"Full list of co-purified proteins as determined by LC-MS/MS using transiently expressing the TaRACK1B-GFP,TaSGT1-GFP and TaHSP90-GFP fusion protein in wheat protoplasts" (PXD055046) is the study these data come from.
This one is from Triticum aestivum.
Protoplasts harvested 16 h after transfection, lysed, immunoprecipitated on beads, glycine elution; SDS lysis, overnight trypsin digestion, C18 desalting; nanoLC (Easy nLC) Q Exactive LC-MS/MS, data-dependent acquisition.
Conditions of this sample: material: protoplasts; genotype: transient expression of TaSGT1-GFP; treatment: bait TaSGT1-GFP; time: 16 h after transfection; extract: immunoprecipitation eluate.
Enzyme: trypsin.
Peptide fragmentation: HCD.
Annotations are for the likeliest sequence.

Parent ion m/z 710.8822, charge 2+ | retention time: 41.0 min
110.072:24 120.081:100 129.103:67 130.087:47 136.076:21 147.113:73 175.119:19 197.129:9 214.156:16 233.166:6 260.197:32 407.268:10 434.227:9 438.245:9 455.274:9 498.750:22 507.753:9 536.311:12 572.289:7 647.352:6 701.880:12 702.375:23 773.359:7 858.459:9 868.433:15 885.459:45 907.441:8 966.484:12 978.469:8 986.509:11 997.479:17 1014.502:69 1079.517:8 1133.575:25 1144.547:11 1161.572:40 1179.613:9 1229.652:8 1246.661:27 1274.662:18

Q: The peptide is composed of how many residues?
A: The peptide has 12 residues.

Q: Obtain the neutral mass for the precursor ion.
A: 1419.750 Da, calculated as (m/z − 1.00728) × 2.

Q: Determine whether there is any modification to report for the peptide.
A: No.

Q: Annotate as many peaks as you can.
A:
* 147.113 = y1 +K
* 260.197 = y2 +L
* 407.268 = y3 +F
* 536.311 = y4 +E
* 966.484 = y8
* 1179.613 = y10 +GR
* 455.274 = b4
* 885.459 = b8
* 1014.502 = b9 +E
* 507.753 = b9++
* 1161.572 = b10 +F
* 1274.662 = b11 +L
* 129.103 = y1-H2O
* 130.087 = y1-NH3
* 438.245 = b4-NH3
* 868.433 = b8-NH3
* 434.227 = b8-H2O++
* 997.479 = b9-NH3
* 498.750 = b9-H2O++
* 1144.547 = b10-NH3
* 572.289 = b10-H2O++
* 214.156 = a2
* 986.509 = a9
* 1133.575 = a10
* 1246.661 = a11
* 701.880 = p-H2O++
* 702.375 = p-NH3++
* 120.081 = F immonium

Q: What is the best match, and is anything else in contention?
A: QIGRPAFDEFLK - almost certain, 99%